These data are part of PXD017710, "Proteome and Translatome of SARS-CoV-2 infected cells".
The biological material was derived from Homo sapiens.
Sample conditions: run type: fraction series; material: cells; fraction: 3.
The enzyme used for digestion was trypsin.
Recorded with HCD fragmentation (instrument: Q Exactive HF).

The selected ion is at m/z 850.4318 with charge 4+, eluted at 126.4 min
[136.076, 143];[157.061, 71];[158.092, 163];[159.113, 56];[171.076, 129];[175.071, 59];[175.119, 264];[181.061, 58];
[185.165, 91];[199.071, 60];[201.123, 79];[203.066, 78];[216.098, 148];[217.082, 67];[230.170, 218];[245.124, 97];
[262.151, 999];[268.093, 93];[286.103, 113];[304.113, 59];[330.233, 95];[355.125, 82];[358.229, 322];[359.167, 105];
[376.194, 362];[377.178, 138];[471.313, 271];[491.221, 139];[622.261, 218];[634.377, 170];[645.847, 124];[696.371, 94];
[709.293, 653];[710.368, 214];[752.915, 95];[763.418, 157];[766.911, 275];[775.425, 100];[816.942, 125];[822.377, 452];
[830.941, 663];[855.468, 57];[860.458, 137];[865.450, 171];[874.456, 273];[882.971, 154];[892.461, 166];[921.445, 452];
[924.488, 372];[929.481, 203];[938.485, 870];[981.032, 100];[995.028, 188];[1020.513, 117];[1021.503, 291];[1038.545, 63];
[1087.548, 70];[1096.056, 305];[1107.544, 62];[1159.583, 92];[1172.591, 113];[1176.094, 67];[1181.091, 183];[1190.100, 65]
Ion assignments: y1 175.119; y2 262.151; y3 376.194; y4 491.221; y5 622.261; y6 709.293; y7 822.377; y8 921.445; y9 1020.513; y10 1107.544; b1 358.229; b2 471.313; b3 634.377; b4 763.418; b5 892.461; b6 1021.503; b8²⁺ 645.847; b9²⁺ 710.368; b10²⁺ 766.911; b11²⁺ 830.941; b12²⁺ 874.456; b13²⁺ 938.485; b14²⁺ 995.028; b15²⁺ 1038.545; b16²⁺ 1096.056; b18²⁺ 1190.100; y1-NH3 158.092; y2-NH3 245.124; y3-NH3 359.167; b12-H2O²⁺ 865.450; b13-H2O²⁺ 929.481; b16-NH3²⁺ 1087.548; b18-H2O²⁺ 1181.091; a1 330.233; int. SD-CO 175.071; int. DT-H2O 199.071; int. IS 201.123; int. SD 203.066; int. QS 216.098; int. DT 217.082; int. SDT-H2O 286.103; int. SDT 304.113; imm. Y 136.076; cleaved tag 230.170
Candidates, best first:
1) [TMT6plex]-QLYEEEIRELQSQISDTSVVLSMDNSR [secure, 99%]
Modified residues: a TMT 6/10/11-plex tag on the N-terminus | Error: +3.1 ppm | Matched intensity: 82% | Backbone bonds with an ion: 25 of 26 | Species: Homo sapiens | Residues the ladder does not order: I7-R8